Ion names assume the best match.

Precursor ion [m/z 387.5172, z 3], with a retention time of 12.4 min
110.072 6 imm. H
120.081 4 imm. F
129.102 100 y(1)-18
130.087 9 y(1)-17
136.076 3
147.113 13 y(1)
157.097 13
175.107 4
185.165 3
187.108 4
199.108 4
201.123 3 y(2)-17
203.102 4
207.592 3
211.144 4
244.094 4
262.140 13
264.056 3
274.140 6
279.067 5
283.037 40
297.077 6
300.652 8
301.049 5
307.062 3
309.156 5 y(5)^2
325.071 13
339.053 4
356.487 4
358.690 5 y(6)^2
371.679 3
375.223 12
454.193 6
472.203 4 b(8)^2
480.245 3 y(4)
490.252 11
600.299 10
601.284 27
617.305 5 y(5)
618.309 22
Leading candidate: NNDTVHDFAK (90%)
Modifications: none
Monoisotopic mass: 1159.5258 Da
Error: +3.4 ppm
Matched intensity: 39%
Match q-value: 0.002
Measured neutral mass: 1159.530 Da
Order taken from the database: N1-T4, D7-F8

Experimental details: Digestion: trypsin. Instrument = Q Exactive; fragmentation = HCD.